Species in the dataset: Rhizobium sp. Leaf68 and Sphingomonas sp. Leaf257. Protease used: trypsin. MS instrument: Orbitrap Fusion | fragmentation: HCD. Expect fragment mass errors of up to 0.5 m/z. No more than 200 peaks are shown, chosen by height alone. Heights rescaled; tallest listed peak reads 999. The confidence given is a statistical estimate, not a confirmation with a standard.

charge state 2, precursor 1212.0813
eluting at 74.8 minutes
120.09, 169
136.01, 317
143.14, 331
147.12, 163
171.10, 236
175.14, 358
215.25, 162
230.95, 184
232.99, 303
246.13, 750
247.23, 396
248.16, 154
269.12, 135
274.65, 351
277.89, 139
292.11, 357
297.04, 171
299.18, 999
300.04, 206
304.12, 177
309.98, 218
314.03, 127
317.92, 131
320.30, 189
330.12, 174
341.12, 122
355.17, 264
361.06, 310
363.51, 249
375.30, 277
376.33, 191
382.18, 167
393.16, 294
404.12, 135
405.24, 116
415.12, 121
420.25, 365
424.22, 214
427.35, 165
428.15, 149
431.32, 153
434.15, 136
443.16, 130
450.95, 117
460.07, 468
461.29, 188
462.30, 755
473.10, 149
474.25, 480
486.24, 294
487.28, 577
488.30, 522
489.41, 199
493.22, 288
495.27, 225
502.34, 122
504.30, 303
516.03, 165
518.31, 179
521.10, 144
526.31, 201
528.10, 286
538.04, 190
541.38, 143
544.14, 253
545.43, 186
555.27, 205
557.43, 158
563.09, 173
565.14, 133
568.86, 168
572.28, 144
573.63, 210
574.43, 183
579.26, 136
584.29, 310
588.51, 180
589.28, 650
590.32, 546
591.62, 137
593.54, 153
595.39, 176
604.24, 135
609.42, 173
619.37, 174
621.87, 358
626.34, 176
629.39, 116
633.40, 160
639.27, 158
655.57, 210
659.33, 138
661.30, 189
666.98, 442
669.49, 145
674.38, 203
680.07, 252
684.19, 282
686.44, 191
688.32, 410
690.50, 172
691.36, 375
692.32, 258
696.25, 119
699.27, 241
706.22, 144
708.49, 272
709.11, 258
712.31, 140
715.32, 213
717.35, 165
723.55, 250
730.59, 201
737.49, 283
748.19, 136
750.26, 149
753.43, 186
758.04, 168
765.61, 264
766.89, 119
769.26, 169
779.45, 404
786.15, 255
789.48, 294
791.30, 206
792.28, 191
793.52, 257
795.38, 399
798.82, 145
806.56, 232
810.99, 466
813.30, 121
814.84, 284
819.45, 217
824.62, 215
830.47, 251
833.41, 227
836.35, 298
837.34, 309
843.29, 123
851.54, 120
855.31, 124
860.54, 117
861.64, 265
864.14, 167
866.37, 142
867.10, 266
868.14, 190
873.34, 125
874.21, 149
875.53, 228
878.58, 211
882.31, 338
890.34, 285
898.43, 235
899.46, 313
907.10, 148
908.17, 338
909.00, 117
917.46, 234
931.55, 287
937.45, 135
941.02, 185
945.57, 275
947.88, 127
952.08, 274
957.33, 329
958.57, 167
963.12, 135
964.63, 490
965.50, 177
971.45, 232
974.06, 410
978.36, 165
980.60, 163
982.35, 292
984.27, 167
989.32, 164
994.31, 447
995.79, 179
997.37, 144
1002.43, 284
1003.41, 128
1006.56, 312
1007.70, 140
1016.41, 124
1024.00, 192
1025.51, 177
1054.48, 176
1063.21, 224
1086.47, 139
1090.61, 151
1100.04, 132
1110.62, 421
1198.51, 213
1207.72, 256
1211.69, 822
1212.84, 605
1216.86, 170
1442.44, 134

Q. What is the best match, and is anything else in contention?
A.
* GIQYQTYGAYAPGYTTVDLDAR 99%

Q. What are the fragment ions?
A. 299.18 [b3] | 462.30 [b4] | 246.13 [y2] | 589.28 [y5] | 474.25 [y4] | 1110.62 [y10] | 688.32 [y6] | 691.36 [b6] | 175.14 [y1] | 143.14 [a2] | 136.01 [immonium Y] | 361.06 [y3] | 836.35 [b7-H2O] | 789.48 [y7] | 171.10 [b2] | 674.38 [b6-NH3] | 572.28 [b5-H2O or y5-NH3]

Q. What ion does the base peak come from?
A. The signal at m/z 299.18 is annotated b3: the first 3 residues (GIQ), charge 1+.

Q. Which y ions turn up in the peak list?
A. y1, y2, y3, y4, y5, y6, y7 and y10.

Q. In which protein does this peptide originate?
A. TonB-dependent receptor (NS258_10910, A0A147J7Z4, Sphingomonas sanguinis), residues 834 to 855.

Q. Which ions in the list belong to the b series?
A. b2, b3, b4 and b6.